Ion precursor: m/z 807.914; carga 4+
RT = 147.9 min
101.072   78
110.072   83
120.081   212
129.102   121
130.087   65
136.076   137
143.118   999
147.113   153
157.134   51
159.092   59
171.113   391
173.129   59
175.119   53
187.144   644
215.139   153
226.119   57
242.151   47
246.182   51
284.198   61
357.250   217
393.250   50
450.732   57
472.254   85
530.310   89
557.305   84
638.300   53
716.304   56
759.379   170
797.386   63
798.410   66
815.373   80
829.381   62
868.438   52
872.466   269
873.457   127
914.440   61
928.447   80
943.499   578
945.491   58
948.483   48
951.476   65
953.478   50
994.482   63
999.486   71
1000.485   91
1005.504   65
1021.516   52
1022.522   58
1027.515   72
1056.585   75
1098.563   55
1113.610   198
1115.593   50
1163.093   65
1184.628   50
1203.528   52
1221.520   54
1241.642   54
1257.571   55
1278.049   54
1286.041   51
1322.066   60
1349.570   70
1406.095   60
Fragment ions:
y1 +K: 147.113
y9: 951.476
y19^2+: 1021.516
y27^3+: 948.483
y29^3+ +GN: 1005.504
b2 +TI: 215.139
b24^2+: 1241.642
b27^3+ +EDG: 928.447
y1-18: 129.102
y1-17: 130.087
a2: 187.144
internal AVA: 242.151
internal IGL: 284.198
immonium Q: 101.072
immonium H: 110.072
immonium F: 120.081
Best match: TIGNSC(+57.02)GTIGLIHAVANNQDKLGFEDGSVLK, fairly high
PTMs: carbamidomethylation on C6; Calculated monoisotopic mass: 3227.6245 Da; Share of listed intensity explained: 27%; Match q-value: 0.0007; Organism: Homo sapiens; Observed mass: 3227.627 Da; Peptide ends: one end was not made by the enzyme; Order not fixed by the main ion series: T1-I2, G3-N4, S5-I12, H13-L22, G23-F24, E25-G27, S28-L30

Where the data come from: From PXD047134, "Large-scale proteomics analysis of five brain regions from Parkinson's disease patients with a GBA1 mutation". The sample was sourced from Homo sapiens. Experimental condition: material: brain tissue; clinical group: idiopathic Parkinson's disease. Digestion protease: trypsin. Peptides were fragmented with HCD and the spectra were recorded on Q Exactive HF.